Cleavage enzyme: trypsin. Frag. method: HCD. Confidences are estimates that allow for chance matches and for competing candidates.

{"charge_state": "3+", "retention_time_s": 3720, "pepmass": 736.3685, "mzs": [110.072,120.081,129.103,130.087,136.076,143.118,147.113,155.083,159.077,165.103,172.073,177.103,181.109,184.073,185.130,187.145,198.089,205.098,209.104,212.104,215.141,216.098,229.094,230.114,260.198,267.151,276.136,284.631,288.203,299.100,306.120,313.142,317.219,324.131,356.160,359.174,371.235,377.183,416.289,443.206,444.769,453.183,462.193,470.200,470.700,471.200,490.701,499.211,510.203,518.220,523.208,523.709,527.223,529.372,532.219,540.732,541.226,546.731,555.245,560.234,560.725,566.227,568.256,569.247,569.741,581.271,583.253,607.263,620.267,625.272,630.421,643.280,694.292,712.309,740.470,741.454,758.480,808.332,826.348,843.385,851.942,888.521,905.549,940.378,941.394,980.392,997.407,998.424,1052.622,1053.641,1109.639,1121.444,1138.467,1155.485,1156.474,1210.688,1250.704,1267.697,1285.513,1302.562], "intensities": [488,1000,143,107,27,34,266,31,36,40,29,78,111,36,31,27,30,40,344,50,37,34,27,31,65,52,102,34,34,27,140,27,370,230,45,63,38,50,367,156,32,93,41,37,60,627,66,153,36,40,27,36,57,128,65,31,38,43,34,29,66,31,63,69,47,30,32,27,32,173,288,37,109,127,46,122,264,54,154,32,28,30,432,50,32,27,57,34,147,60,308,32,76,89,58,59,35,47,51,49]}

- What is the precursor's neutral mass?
  Result 2206.084 Da; calc: (m/z − 1.00728) × 3.

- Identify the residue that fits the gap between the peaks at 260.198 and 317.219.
  For a gap of 57.021, the match is glycine (G), with residue mass 57.021.

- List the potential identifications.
  HADFPGSNNGTGFFQTIVGLK
Confidence: very strong, 99%
Close rivals: none in contention

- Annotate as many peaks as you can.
  110.07 imm(H), 120.08 imm(F), 129.10 y1-H2O, 130.09 y1-NH3, 147.11 y1, 155.08 int PG, 159.08 int GT, 172.07 int NG, 177.10 int GF-CO, 181.11 a2, 187.15 int TI-CO, 198.09 int GTG-H2O, 205.10 int GF, 209.10 b2, 212.10 int QT-H2O, 215.14 int TI, 216.10 int GTG, 229.09 int NN, 230.11 int QT, 260.20 y2, 276.14 int FQ, 284.63 b5 2+, 306.12 b3-H2O, 313.14 b6 2+, 317.22 y3, 324.13 b3, 356.16 int PGSN, 359.17 int FQT-H2O, 377.18 int FQT, 416.29 y4, 443.21 a4, 444.77 y8-NH3 2+, 470.20 int PGSNN, 470.70 b9 2+, 471.20 b4, 490.70 b10-NH3 2+, 499.21 b10 2+, 527.22 int PGSNNG, 529.37 y5, 540.73 b11-H2O 2+, 541.23 b11-NH3 2+, 568.26 b5, 569.25 b12-H2O 2+, 607.26 b6-H2O, 625.27 b6, 630.42 y6, 694.29 b7-H2O, 712.31 b7, 740.47 y7-H2O, 741.45 y7-NH3, 758.48 y7, 808.33 b8-H2O, 826.35 b8, 888.52 y8-NH3, 905.55 y8, 980.39 b10-NH3, 997.41 b10, 1052.62 y9, 1109.64 y10, 1138.47 b12-NH3, 1155.49 b12, 1210.69 y11, 1302.56 b13

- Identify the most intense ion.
  The ion at m/z 120.081 is imm(F), corresponding to the immonium ion of phenylalanine.

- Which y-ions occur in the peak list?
  y1, y2, y3, y4, y5, y6, y7, y8, y9, y10 and y11.

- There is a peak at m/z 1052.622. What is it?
  You are looking at y9 at m/z 1052.622, which corresponds to the last 9 residues (FFQTIVGLK), charge 1+.